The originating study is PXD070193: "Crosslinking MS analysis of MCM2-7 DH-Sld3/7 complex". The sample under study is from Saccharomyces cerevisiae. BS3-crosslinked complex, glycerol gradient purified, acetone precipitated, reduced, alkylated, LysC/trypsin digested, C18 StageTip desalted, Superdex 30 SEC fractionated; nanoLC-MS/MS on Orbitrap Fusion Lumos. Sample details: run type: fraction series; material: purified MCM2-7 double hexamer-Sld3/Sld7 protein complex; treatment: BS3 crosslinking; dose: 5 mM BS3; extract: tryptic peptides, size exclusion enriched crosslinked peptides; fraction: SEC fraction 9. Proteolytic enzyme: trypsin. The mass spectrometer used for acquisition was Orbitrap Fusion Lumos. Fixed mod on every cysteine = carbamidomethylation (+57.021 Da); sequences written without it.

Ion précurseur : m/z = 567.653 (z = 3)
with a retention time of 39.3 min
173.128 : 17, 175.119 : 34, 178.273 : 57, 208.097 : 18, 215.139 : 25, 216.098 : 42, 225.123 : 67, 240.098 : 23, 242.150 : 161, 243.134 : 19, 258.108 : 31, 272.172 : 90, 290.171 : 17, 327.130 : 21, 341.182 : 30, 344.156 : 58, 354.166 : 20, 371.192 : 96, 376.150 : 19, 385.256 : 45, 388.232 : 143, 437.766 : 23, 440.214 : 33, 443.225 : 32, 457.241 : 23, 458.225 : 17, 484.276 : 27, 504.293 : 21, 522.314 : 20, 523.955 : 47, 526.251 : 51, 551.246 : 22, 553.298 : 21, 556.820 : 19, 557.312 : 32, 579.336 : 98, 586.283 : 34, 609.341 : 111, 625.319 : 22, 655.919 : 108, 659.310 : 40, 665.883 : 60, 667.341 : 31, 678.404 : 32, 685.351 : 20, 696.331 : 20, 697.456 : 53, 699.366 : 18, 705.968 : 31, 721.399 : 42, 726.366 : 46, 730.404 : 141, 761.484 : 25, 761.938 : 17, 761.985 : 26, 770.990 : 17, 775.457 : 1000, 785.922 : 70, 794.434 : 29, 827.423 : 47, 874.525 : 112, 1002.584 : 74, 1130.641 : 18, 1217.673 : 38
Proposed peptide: IQELSQQVPVGHIPR (almost certain, 99%)
Modified residues: none
Elemental formula: C75H125N23O22
Calculated mass: 1699.9370 Da
Bonds covered: 14 of 14
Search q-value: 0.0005
Protein match: DNA replication licensing factor MCM7 (MCM7, P38132)
Precursor neutral mass: 1699.937 Da
Fragment assignments: [(175.119, "y1"), (215.139, "internal EL-28"), (216.098, "internal SQ"), (225.123, "b2-17"), (240.098, "internal QE-18"), (242.150, "b2"), (243.134, "internal EL"), (258.108, "internal QE"), (272.172, "y2"), (290.171, "y5^2"), (344.156, "internal SQQ"), (354.166, "b3-17"), (371.192, "b3"), (385.256, "y3"), (388.232, "y7^2"), (437.766, "y8^2"), (443.225, "internal SQQV"), (457.241, "internal LSQQ"), (458.225, "internal QELS"), (484.276, "b4"), (504.293, "internal PVGHI"), (522.314, "y4"), (553.298, "b5-18"), (557.312, "y10-17^2"), (579.336, "y5"), (609.341, "y11^2"), (665.883, "y12^2"), (678.404, "y6"), (699.366, "b6"), (721.399, "y13-18^2"), (730.404, "y13^2"), (775.457, "y7"), (785.922, "y14-17^2"), (794.434, "y14^2"), (827.423, "b7"), (874.525, "y8"), (1002.584, "y9"), (1130.641, "y10"), (1217.673, "y11")]